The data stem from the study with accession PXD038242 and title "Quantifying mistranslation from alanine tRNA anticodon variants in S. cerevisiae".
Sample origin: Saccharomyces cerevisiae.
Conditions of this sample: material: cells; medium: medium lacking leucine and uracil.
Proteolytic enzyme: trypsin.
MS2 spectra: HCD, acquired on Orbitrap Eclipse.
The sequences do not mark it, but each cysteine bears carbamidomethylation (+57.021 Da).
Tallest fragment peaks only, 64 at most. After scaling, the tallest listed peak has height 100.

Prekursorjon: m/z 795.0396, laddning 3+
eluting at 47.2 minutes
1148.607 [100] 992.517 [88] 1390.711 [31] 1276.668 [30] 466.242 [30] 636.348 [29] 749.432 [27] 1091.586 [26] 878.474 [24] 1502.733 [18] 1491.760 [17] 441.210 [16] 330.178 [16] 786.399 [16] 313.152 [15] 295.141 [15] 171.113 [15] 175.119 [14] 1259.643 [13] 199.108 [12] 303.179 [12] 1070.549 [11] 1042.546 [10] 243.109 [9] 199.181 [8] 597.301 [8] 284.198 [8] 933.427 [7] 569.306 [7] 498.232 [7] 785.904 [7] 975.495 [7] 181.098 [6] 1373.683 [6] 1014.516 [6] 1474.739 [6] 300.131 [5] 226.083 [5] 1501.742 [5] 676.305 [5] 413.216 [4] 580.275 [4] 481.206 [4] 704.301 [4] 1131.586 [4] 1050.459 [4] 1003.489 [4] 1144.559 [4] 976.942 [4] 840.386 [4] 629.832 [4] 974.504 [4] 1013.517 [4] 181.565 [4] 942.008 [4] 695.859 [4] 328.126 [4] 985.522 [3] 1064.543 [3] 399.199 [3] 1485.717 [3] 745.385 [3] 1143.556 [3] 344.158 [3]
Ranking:
- LK[Acetyl]M[Oxidation]SPGCHTQDPLDVQLDDR (prob. 85%)
- something unlisted (prob. 15%)
PTMs: acetylation on K2 and oxidation on M3; Precursor mass error: +1.1 ppm; Share of listed intensity explained: 8%; Bond coverage: 6 of 19; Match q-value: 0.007; From protein: Inositol hexakisphosphate and diphosphoinositol-pentakisphosphate kinase (VIP1, Q06685); Protein's organism: Saccharomyces cerevisiae; Observed mass: 2382.097 Da; Residues whose order the peaks leave open: L1-K2, S4-D11, P12-D14, V15-Q16, L17-D19
Fragment matches:
175.119: y1
1070.549: y9
597.301: b5-18
284.198: b2
933.427: b16^2
1050.459: y18^2
976.942: y17^2
745.385: y6